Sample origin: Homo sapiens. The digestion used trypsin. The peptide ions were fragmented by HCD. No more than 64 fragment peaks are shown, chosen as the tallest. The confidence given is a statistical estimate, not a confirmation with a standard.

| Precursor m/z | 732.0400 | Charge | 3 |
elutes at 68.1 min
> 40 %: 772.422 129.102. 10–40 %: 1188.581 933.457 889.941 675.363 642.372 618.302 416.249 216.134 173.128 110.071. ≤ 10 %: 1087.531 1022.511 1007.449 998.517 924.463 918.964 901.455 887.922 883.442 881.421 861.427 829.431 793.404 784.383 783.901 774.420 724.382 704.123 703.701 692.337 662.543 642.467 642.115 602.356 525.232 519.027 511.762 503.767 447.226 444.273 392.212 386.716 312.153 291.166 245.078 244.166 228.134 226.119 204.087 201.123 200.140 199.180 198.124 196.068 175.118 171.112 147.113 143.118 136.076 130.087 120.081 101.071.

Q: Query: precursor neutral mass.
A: Taking the proton mass 1.00728 off the m/z and then multiplying by 3 gives 2193.098 Da.

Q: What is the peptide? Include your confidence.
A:
* ISKSPDGAHLTWEPPSVTSGK: almost certain, 99%

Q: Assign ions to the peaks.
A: imm. H at 110.071, y1-H2O at 129.102, y1-NH3 at 130.087, y1 at 147.113, a2 at 173.128, internal SK-H2O at 198.124, b2 at 201.123, internal SK at 216.134, y3 at 291.166, y8^2 at 386.716, y4 at 392.212, b4 at 416.249, b9^2 at 447.226, b10^2 at 503.767, y7 at 675.363, y8 at 772.422, y15^2 at 783.901, y17-NH3^2 at 881.421, y9-H2O at 883.442, y17^2 at 889.941, y9 at 901.455, y18-H2O^2 at 924.463, y18^2 at 933.457, y10 at 1087.531, y11 at 1188.581

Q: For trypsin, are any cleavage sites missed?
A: Yes: after K3 (1 in all).

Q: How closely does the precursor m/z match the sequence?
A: Calc. m/z 732.0428, error -3.8 ppm.

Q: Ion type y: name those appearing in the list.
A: y1, y3, y4, y7, y8, y9, y10, y11, y15, y17 and y18.

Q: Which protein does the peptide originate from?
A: Host cell factor 1 (HCFC1, P51610), residues 1899 to 1919.